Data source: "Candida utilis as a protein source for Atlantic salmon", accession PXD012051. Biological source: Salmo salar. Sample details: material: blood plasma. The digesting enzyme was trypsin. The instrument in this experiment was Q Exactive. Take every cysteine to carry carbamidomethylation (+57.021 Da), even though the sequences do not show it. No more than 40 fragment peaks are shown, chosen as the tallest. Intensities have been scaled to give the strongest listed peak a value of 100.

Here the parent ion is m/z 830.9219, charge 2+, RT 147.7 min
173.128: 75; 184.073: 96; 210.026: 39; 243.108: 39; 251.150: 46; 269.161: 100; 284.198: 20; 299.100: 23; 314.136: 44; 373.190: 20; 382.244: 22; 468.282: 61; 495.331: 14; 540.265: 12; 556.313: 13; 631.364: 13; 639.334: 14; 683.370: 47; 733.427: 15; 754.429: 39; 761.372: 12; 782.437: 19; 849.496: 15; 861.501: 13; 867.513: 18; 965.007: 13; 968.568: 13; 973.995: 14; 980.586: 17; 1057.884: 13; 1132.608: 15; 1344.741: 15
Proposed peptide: DSNNSYLIMQILHL (99%)
Modified residues: none
Theoretical neutral mass: 1659.8290 Da
Cleavages seen: 7 of 13
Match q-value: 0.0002
Protein: Leucine-rich repeat-containing protein DDB_G0290503 isoform X1 (LOC106569441, A0ABM3CUI0)
Taxon: Salmo salar
Residues the ladder does not order: D1-N3, N4-Y6, M9-Q10, H13-L14
Fragment matches: 251.150 (y2-H2O), 269.161 (y2), 299.100 (b3-H2O), 373.190 (internal-IMQ), 382.244 (y3), 495.331 (y4), 754.429 (y6), 867.513 (y7), 980.586 (y8), 1344.741 (y11)